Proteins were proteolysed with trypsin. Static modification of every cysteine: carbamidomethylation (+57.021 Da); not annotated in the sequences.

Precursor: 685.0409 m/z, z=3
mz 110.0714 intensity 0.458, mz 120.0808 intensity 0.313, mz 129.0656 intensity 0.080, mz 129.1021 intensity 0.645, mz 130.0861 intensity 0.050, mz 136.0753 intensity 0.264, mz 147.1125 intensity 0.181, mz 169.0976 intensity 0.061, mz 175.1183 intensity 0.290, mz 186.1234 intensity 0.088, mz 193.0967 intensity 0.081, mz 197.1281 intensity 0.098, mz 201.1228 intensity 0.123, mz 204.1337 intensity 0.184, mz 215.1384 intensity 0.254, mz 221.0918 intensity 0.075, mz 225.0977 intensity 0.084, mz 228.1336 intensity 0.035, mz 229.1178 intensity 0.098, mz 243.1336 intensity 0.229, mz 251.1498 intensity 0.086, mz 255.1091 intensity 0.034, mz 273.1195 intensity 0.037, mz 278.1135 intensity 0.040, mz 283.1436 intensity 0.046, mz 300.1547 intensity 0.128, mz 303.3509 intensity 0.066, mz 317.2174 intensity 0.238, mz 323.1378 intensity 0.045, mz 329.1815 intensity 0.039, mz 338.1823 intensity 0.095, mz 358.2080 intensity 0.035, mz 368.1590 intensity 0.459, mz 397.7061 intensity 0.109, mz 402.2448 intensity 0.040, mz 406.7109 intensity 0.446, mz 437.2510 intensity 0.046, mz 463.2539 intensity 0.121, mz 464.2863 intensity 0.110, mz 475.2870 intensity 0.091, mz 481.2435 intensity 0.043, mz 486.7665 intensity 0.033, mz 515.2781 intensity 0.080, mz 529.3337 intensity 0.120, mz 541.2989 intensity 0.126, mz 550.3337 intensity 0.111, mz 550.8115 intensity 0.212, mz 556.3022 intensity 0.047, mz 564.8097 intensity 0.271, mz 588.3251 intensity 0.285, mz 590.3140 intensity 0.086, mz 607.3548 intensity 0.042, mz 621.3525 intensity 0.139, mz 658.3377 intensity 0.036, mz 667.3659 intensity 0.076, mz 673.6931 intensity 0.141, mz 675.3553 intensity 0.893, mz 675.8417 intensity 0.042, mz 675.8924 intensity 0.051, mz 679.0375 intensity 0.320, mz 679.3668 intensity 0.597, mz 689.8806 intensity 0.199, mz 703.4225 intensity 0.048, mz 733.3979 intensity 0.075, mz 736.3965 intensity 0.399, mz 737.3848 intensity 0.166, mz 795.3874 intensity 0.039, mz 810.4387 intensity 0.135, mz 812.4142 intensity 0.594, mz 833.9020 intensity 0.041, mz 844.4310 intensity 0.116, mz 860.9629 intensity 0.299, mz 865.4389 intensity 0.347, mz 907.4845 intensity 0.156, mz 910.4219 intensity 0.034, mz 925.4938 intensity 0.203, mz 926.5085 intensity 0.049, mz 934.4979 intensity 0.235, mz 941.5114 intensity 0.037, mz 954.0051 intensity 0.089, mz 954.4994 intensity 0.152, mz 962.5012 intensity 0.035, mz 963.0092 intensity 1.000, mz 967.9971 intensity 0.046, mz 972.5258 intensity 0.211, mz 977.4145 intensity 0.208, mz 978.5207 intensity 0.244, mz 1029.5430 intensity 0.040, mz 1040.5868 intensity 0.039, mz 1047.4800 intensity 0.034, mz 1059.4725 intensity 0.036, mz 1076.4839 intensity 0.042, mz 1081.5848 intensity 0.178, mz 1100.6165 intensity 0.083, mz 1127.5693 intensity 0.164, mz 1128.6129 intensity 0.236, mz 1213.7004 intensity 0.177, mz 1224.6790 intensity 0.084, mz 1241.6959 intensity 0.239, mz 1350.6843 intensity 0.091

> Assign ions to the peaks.
110.0714 = imm(H); 120.0808 = imm(F); 169.0976 = b(2)-17; 175.1183 = y(1); 186.1234 = b(2); 197.1281 = internal TL-18; 215.1384 = internal TL; 225.0977 = internal HS; 228.1336 = internal LN; 251.1498 = internal IH; 338.1823 = y(5)^2; 397.7061 = y(6)-18^2; 402.2448 = y(3); 406.7109 = y(6)^2; 437.2510 = internal VIHS; 463.2539 = y(7)^2; 486.7665 = b(9)^2; 515.2781 = b(10)^2; 541.2989 = y(9)^2; 556.3022 = b(11)-17^2; 564.8097 = b(11)^2; 588.3251 = y(4); 621.3525 = b(12)^2; 675.3553 = y(5); 675.8417 = y(12)^2; 679.0375 = precursor-18^3; 679.3668 = precursor-17^3; 689.8806 = b(13)^2; 703.4225 = b(6); 733.3979 = b(14)^2; 795.3874 = y(6)-17; 810.4387 = y(14)^2; 812.4142 = y(6); 860.9629 = y(15)^2; 907.4845 = y(7)-18; 925.4938 = y(7); 934.4979 = y(16)^2; 954.0051 = y(17)-18^2; 954.4994 = y(17)-18^2 M+1; 963.0092 = y(17)^2; 972.5258 = b(9); 1029.5430 = b(10); 1081.5848 = y(9); 1100.6165 = a(11); 1128.6129 = b(11); 1213.7004 = a(12); 1224.6790 = b(12)-17; 1241.6959 = b(12); 1350.6843 = y(12)

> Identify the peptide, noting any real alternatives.
KGFTLRPGDGVIHSWLNR [near certain, 99%]

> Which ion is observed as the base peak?
Identity of m/z 963.0092: y(17)^2 - the last 17 residues (GFTLRPGDGVIHSWLNR), charge 2+.

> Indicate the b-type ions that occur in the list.
b2, b6, b9, b10, b11, b12, b13 and b14.